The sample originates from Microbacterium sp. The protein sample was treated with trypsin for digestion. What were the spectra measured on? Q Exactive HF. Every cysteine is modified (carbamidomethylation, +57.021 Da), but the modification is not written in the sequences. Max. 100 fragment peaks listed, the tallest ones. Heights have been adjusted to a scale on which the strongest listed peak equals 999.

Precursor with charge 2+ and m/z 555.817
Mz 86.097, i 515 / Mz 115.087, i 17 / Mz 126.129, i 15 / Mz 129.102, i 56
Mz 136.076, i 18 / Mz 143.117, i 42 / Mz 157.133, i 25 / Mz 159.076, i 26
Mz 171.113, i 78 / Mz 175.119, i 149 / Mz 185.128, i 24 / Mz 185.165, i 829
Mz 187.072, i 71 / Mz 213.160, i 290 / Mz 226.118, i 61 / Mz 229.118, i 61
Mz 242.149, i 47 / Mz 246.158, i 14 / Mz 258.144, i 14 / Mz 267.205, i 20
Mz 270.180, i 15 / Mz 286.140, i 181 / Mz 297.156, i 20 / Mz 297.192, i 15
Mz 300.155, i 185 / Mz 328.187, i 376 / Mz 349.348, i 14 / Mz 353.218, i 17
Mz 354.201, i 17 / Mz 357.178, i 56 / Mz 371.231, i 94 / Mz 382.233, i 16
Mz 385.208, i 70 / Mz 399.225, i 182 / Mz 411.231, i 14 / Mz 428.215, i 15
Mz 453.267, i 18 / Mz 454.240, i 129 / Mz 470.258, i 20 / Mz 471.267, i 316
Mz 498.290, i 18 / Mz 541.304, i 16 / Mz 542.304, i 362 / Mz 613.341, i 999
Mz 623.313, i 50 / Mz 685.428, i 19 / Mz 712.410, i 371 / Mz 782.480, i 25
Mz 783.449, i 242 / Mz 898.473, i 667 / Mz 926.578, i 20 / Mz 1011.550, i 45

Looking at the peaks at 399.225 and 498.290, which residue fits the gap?
gap=99.065; residue=valine (V); residue mass=99.068

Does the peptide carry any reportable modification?
No, none to report.

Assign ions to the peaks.
175.12 is y1, 246.16 is y2, 471.27 is y4, 542.30 is y5, 613.34 is y6, 712.41 is y7, 783.45 is y8, 898.47 is y9, 1011.55 is y10, 213.16 is b2, 328.19 is b3, 399.23 is b4, 498.29 is b5, 454.24 is y4-NH3, 185.17 is a2, 371.23 is a4, 143.12 is int(AV-CO), 159.08 is int(DA-CO), 171.11 is int(AV), 187.07 is int(DA), 226.12 is int(PQ), 229.12 is int(LD), 242.15 is int(AVA), 286.14 is int(DAV), 297.16 is int(APQ), 300.16 is int(LDA), 357.18 is int(DAVA), 86.10 is L/I immonium

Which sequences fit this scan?
VLDAVAAPQAR
P(correct): 99%

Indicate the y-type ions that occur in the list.
y1, y2, y4, y5, y6, y7, y8, y9 and y10.

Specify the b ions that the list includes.
b2, b3, b4 and b5.